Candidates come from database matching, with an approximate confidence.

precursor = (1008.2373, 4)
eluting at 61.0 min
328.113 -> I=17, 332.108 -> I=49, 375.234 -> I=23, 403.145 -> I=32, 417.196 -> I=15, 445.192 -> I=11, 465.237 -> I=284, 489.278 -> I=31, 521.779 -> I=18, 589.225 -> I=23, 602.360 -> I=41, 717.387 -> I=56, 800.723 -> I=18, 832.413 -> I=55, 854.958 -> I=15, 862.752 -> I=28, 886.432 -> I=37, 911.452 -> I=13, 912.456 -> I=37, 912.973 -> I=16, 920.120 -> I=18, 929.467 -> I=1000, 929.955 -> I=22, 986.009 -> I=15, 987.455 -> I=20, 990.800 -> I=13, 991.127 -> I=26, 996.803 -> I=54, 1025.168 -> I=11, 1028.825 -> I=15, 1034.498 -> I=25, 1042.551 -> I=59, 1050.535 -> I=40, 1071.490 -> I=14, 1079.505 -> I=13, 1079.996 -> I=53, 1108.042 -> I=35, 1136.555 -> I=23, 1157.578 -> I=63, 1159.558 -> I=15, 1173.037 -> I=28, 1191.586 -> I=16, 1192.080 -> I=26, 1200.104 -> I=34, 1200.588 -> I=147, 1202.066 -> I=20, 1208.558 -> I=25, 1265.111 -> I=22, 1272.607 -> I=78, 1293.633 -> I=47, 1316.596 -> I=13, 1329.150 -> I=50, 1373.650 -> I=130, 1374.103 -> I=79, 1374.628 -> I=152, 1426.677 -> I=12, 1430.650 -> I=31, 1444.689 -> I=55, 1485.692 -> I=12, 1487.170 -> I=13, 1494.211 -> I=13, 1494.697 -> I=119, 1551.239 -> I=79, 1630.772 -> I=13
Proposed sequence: LKPPVHYNGPSKAGYVDFEN(+0.98)GQWATDDIPDDLNSIR 80%; LKPPVHYN(+0.98)GPSKAGYVDFENGQWATDDIPDDLNSIR 5%
The doubt is over which residue is modified.
Organism: Homo sapiens
Peak assignments, taking the likeliest candidate: y3+ +SIR at 375.234, y4+ +N at 489.278, y5+ +L at 602.360, y6+ +D at 717.387, y7+ +D at 832.413, y8+ +P at 929.467, y8++ at 465.237, y9+ +I at 1042.551, y9++ at 521.779, y10+ +D at 1157.578, y11+ +D at 1272.607, y12+ +T at 1373.650, y13+ +A at 1444.689, y14+ +W at 1630.772, b16++ at 854.958, b18++ +DF at 986.009, b19++ +E at 1050.535, b20++ +N(+0.98) at 1108.042, b21++ +G at 1136.555, b22++ +Q at 1200.588, b22+++ at 800.723, b23++ +W at 1293.633, b23+++ at 862.752, b24++ +A at 1329.150, b24+++ at 886.432, b25+++ +T at 920.120, b27++ +DD at 1494.697, b27+++ at 996.803, b28++ +I at 1551.239, b28+++ at 1034.498, y8-H2O+ at 911.452, y13-H2O+ at 1426.677, b22-H2O++ at 1191.586, b22-NH3++ at 1192.080, b27-H2O++ at 1485.692, PDD internal at 328.113, TDD internal at 332.108, ATDD internal at 403.145, TDDI internal at 445.192

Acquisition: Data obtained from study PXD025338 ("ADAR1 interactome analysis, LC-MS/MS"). Sample source (organism): Homo sapiens. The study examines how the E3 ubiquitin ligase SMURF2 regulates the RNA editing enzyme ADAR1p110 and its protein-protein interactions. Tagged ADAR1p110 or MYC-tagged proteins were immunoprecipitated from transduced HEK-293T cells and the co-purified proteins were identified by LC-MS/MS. Proteolytic enzyme: trypsin. Instrument: Q Exactive; fragmentation: HCD.